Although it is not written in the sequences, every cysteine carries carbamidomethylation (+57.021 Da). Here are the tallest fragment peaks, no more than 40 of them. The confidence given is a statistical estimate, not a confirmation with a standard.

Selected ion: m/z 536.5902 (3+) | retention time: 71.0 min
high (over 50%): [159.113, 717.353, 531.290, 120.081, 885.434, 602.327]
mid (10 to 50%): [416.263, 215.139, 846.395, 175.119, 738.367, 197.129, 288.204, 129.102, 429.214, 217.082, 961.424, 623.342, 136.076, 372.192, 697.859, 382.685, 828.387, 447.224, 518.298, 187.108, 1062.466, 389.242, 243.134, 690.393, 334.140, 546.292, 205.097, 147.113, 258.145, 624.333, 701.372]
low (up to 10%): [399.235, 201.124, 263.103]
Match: EIFGVTDEDADQLR - very strong, 99%
Formula: C68H106N18O27
Error: +0.8 ppm
Share of listed intensity explained: 63%
Protein: Armadillo-like repeats domain-containing protein (KIW84_063209, A0A9D4W7Y8)
Residues the ladder does not order: E1-I2, F3-G4
Peak labels: imm F at 120.081, y1 at 175.119, internal VT at 201.124, internal FG at 205.097, a2 at 215.139, internal TD at 217.082, b2 at 243.134, internal GVT at 258.145, y2 at 288.204, b3-H2O at 372.192, y3-NH3 at 399.235, y3 at 416.263, b4-H2O at 429.214, b4 at 447.224, a5 at 518.298, y4 at 531.290, b5 at 546.292, y5 at 602.327, y6 at 717.353, y7-H2O at 828.387, y7 at 846.395, y8 at 961.424, y9 at 1062.466

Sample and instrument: The sample was prepared from Lathyrus oleraceus. The sample: material: chloroplast membrane fraction; extract: sucrose gradient membrane fraction, in-gel tryptic digest. Proteins were subjected to digestion with trypsin. What were the spectra measured on? Orbitrap Eclipse.